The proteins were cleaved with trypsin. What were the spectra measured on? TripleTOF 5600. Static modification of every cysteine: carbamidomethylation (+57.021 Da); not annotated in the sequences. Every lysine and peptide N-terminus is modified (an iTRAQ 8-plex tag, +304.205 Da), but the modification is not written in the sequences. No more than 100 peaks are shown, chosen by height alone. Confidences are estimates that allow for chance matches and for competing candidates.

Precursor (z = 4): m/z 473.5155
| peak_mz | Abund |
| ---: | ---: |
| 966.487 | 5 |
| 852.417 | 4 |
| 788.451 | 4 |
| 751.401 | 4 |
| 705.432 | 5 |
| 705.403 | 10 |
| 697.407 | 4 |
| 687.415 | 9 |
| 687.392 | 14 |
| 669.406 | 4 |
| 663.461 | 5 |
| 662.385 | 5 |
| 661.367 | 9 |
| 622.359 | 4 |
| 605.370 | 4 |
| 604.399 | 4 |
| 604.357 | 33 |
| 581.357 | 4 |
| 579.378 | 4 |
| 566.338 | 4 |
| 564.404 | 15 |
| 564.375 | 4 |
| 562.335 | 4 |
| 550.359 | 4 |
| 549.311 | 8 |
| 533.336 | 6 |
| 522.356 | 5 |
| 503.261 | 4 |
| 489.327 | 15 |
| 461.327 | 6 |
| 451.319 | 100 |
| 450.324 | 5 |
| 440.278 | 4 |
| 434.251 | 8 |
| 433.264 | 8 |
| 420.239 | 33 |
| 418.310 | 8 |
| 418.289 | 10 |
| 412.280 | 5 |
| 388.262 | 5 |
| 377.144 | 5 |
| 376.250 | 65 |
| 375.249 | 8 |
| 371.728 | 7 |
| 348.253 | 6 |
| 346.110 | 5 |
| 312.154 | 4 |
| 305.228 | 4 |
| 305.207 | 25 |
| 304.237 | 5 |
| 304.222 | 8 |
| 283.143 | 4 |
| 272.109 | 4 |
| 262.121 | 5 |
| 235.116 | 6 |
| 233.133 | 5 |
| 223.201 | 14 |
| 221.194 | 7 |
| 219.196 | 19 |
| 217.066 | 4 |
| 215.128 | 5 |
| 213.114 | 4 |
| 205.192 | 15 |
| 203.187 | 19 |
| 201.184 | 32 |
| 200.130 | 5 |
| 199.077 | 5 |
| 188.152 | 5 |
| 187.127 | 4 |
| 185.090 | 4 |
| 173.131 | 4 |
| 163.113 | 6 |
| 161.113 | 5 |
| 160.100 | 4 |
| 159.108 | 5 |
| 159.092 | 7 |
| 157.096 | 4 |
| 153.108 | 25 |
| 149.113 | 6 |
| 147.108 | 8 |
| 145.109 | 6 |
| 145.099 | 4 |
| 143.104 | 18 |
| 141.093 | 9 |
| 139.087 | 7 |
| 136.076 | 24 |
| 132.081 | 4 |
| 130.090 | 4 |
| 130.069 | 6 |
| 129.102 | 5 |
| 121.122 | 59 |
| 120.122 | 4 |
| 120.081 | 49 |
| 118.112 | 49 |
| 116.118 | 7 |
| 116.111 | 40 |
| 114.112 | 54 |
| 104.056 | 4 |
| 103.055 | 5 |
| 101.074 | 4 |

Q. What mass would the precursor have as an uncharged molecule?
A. 1890.033 Da; that is (m/z − 1.00728) times 4.

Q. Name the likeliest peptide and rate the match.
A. ALDTM(+15.99)NFDVIK [99%]

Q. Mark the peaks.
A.
- 114.112: reporter ion
- 116.111: reporter ion
- 116.118: reporter ion
- 118.112: reporter ion
- 120.122: reporter ion
- 121.122: reporter ion
- 348.253: a1
- 376.250: b1
- 377.144: internal NFD
- 451.319: y1
- 489.327: b2
- 564.404: y2
- 604.357: b3
- 663.461: y3
- 687.392: b4-H2O
- 705.403: b4
- 966.487: b6